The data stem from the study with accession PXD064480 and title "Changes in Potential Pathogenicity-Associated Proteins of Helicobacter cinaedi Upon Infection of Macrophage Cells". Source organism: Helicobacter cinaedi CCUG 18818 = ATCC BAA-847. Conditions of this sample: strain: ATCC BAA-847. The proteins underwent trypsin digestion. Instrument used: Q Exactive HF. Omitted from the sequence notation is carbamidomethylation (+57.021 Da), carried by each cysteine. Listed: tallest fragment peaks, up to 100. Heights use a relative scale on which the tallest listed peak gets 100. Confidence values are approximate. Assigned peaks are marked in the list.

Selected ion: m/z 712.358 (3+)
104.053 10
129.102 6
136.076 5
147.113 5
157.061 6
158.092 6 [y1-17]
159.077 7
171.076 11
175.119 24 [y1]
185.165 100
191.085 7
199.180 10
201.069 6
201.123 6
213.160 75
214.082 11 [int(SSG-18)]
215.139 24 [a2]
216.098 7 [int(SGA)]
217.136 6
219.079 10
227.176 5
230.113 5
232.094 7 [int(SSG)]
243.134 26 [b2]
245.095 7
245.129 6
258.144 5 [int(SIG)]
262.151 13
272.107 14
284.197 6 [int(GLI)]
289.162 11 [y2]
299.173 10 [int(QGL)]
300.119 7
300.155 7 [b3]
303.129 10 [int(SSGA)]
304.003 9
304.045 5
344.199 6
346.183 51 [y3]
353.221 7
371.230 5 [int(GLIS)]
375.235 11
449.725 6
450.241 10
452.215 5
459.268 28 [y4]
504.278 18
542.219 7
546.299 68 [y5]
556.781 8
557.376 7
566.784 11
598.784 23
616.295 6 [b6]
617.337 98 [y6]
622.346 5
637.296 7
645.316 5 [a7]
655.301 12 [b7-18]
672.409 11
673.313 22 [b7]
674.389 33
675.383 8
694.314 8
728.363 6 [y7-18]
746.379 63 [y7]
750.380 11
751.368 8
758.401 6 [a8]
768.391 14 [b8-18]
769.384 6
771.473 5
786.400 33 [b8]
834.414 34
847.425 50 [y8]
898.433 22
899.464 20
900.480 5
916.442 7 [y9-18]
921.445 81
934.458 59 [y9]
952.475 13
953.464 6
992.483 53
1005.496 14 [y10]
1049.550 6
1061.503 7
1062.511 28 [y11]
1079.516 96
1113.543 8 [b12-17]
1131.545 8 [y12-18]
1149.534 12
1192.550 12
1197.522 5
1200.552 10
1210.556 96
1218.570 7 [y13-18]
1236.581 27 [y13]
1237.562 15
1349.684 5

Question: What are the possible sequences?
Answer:
1. IEGSTQGLISSGASTEASIGNR (prob. 99%)